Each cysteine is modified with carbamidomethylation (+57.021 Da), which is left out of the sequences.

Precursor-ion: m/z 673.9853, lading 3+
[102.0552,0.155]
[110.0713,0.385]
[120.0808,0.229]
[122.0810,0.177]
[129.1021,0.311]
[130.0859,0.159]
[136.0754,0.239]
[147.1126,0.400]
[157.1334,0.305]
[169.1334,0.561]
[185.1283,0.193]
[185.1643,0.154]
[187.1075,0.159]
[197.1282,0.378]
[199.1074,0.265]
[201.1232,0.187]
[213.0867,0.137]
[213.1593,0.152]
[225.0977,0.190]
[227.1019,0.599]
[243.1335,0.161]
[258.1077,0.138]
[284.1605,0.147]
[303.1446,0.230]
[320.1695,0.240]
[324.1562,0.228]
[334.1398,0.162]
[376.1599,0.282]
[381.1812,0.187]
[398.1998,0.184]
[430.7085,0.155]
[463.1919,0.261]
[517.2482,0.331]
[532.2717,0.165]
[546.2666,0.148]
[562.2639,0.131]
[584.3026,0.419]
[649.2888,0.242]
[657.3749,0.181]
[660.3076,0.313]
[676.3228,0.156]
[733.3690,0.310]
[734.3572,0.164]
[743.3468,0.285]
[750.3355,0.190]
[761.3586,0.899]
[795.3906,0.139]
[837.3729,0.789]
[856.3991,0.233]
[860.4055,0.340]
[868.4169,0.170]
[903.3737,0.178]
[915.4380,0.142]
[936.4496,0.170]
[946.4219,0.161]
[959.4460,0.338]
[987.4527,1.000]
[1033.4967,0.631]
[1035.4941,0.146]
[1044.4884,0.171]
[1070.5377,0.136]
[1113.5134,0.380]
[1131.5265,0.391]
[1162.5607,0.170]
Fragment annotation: 376.1599 -> y3 +HYG; 463.1919 -> y4 +S; 562.2639 -> y5 +V; 649.2888 -> y6 +S; 750.3355 -> y7 +T; 837.3729 -> y8 +S; 936.4496 -> y9 +V; 1033.4967 -> y10 +P; 517.2482 -> y10++; 320.1695 -> b2 +YR; 546.2666 -> b4 +PE; 660.3076 -> b5 +N; 761.3586 -> b6 +T; 381.1812 -> b6++; 987.4527 -> b8 +PE; 303.1446 -> b2-NH3; 743.3468 -> b6-H2O; 169.1334 -> internal PV-CO; 187.1075 -> internal VS; 197.1282 -> internal PV; 199.1074 -> internal TP; 225.0977 -> internal SH; 227.1019 -> internal PE; 284.1605 -> internal PVS; 324.1562 -> internal PEP; 102.0552 -> E immonium; 110.0713 -> H immonium; 136.0754 -> Y immonium
Leading candidate: YRPENTPEPVSTSVSHYG
Est. probability: 0.99
Modified residues: none
Calculated monoisotopic mass: 2018.9334 Da
From protein: Tyrosine-protein kinase Yes (YES1, P07947)
Residues: 16-33

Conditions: The sample was obtained from Homo sapiens. Experimental condition: method: Q Exactive, LC-MS/MS. Fragmentation type: HCD.